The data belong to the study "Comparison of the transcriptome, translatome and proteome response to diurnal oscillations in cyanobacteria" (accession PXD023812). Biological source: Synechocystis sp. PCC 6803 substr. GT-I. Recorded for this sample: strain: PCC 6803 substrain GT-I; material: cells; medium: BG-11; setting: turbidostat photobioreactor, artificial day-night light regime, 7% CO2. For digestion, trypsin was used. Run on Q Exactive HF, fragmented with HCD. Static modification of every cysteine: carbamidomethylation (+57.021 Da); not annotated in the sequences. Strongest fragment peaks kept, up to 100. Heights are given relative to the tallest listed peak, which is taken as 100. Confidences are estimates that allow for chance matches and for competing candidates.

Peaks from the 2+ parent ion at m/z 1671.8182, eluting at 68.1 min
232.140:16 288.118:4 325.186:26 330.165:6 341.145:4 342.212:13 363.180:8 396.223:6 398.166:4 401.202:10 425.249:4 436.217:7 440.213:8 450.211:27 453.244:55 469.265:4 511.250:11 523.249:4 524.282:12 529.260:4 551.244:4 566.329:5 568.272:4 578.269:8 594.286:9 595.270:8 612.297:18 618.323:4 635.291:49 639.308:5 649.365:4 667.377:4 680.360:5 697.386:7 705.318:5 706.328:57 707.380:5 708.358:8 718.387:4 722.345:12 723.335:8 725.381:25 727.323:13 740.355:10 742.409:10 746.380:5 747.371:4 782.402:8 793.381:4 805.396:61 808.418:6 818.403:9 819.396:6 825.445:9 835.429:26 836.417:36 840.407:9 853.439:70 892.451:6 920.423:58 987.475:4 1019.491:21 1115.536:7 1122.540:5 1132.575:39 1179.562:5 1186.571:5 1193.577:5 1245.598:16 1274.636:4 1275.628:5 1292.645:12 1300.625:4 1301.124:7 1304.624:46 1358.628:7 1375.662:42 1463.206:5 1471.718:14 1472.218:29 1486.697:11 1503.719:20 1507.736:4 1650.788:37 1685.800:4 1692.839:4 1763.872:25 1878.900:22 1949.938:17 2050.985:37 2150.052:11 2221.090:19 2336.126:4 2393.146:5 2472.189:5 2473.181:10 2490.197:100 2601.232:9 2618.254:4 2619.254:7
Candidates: {"LTDAPNLQPGDAVTADIFQAGDLVDVAGQSMGR": "near certain"}
Modified residues: none; Formula: C142H228N40O51S; Calculated mass: 3341.6198 Da; Precursor error: +0.6 ppm; Explained intensity: 83%; Stretches of unproven order: L1-D3, P5-N6, G21-D22, G32-R33
Ion assignments: 2490.20 = y25, 853.44 = b8, 805.40 = y8, 920.42 = y9, 706.33 = y7, 453.24 = internal PNLQ, 635.29 = y6, 1304.62 = y13, 1375.66 = y14, 1132.58 = y11, 1650.79 = y16, 2050.99 = y20, 836.42 = b8-NH3, 1472.22 = y29++ isotope, 450.21 = y4, 325.19 = internal PNL, 835.43 = b8-H2O, 1763.87 = y17, 725.38 = b7, 1878.90 = y18, 1019.49 = y10, 1503.72 = y15, 2221.09 = y22, 612.30 = b6, 1949.94 = y19, 232.14 = y2, 1245.60 = y25++, 1471.72 = y29++, 1292.65 = b13, 2150.05 = y21, 1486.70 = y15-NH3, 401.20 = b4, 2473.18 = y25-NH3, 2601.23 = y26-NH3, 594.29 = b6-H2O, 825.45 = a8, 363.18 = y3, 578.27 = y5, 440.21 = internal PGDAV, 708.36 = b7-NH3, 595.27 = b6-NH3, 697.39 = a7, 1358.63 = y14-NH3, 2619.25 = y26 isotope, 1301.12 = y26-NH3++, 330.17 = b3, 396.22 = internal APNL, 1193.58 = b12, 2393.15 = y24, 2472.19 = y25-H2O, 1275.63 = b13-NH3, 1463.21 = y29-NH3++, 1122.54 = b11, 341.15 = internal PGDA, 2336.13 = y23, 2618.25 = y26, 398.17 = internal DAPN, 1274.64 = b13-H2O, 1692.84 = b17, 1300.63 = y26-H2O++, 288.12 = internal TDA